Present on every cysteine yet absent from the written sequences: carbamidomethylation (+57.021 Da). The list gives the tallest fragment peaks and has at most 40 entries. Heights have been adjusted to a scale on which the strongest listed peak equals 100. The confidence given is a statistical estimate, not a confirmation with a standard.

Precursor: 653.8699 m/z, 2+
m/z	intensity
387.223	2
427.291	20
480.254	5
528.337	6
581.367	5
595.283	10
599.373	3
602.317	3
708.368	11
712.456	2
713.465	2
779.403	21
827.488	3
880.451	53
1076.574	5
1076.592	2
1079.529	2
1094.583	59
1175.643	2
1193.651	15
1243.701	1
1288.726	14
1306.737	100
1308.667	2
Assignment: LVK[hydroxyisobutyryl]TALDTFGR (90%)
Mods: hydroxyisobutyrylation on K3
Molecular formula: C59H99N15O18
Calculated monoisotopic mass: 1305.7293 Da
Error: -3.1 ppm
Explained intensity: 93%
Source protein: Peroxisomal multifunctional enzyme type 2 (Hsd17b4, P51660)
Position in protein: 82-92
Precursor neutral mass: 1305.725 Da
Residues whose order the peaks leave open: T8-R11
Fragment ions: 1306.737 (precursor), 1094.583 (y9), 880.451 (y8), 779.403 (y7), 427.291 (b3), 1193.651 (y10), 708.368 (y6), 595.283 (y5), 528.337 (b4), 1076.574 (y9-H2O), 480.254 (y4), 581.367 (b5-H2O), 827.488 (b7), 599.373 (b5), 387.223 (int. K[hydroxyisobutyryl]TA), 1175.643 (y10-H2O), 712.456 (b6)

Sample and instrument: Derived from Mus musculus. Conditions of this sample: material: kidney. Protein digestion was performed with trypsin. The peptides were measured on timsTOF Pro. Charge deconvolution was applied to those fragments whose charge was readable.